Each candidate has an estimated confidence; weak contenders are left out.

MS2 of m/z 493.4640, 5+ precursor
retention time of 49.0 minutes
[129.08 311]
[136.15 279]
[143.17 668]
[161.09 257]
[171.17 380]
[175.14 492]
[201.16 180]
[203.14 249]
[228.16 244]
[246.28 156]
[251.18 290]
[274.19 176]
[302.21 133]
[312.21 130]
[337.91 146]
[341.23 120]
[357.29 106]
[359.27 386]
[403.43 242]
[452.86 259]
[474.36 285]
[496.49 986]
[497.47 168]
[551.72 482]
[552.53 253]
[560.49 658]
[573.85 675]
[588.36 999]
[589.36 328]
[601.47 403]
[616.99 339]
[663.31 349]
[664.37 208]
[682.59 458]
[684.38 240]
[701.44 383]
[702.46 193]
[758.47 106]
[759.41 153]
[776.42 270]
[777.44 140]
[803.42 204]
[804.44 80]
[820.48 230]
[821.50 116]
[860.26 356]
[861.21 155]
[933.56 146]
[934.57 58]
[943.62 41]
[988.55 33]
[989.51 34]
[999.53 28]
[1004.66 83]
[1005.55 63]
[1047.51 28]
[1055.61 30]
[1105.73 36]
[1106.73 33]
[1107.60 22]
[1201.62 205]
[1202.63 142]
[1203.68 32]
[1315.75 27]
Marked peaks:
129.08	y(1)-18
143.17	a(2)
171.17	b(2)
228.16	b(3)
341.23	y(3)
359.27	b(4)
573.85	y(17)(3+)
601.47	y(12)(2+)
759.41	y(7)-18 or y(23)-18(3+)
860.26	y(17)(2+)
933.56	y(8)
934.57	y(8) isotope
988.55	b(21)-18(2+)
1047.51	y(10)
1201.62	y(12)
1202.63	y(12) isotope
Possible identities:
1. AVGMASDIPGLHLPGGGRLPPEHGK (confidence 0.90)
Modifications: none | Formula: C108H175N33O31S | From protein: Golgi-specific brefeldin A-resistance guanine nucleotide exchange factor 1 (GBF1, Q92538) | Residues: 635-659 | Neutral mass: 2462.284 Da

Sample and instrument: Sample source (organism): Homo sapiens. Proteins were subjected to digestion with trypsin. Which instrument and fragmentation? Orbitrap Fusion and HCD. MS2 resolution: low (0.5 m/z tolerance).